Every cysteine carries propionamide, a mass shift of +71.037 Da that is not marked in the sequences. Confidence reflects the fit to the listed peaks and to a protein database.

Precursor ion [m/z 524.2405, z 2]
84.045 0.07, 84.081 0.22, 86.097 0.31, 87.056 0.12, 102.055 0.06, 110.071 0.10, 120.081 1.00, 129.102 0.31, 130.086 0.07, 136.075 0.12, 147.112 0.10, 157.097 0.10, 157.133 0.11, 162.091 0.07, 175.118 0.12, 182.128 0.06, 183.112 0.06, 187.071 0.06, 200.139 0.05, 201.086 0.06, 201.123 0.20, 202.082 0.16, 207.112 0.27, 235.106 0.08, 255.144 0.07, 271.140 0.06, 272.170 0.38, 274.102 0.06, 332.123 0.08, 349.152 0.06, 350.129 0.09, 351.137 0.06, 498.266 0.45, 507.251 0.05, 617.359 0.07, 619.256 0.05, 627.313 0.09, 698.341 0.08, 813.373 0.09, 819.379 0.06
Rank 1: FSN[+0.9840]AEPEPR (99%)
Chemical formula: C45H66N12O17
Monoisotopic mass: 1046.4669 Da
Backbone bonds with an ion: 6 of 8
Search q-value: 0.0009
Source protein: Septin-8 (SEPTIN8, Q92599)
Observed mass: 1046.466 Da
Residues whose order the peaks leave open: F1-S2, P6-E7
Fragment annotation: 84.045 = immonium E-H2O, 102.055 = immonium E, 120.081 = immonium F, 175.118 = y1, 187.071 = int(N[+0.9840]A), 201.086 = int(AE), 207.112 = a2, 235.106 = b2, 255.144 = y2-NH3, 272.170 = y2, 274.102 = int(SN[+0.9840]A), 332.123 = b3-H2O, 350.129 = b3, 498.266 = y4, 627.313 = y5, 698.341 = y6, 813.373 = y7

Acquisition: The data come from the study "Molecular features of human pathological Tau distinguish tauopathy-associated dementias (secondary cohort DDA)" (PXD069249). Species sampled: Homo sapiens. Sample conditions: material: brain tissue, Brodmann area 39; extract: sarkosyl-insoluble fraction; clinical group: progressive supranuclear palsy. Digestion was done with trypsin. Note that the data were acquired on Q Exactive HF with HCD fragmentation.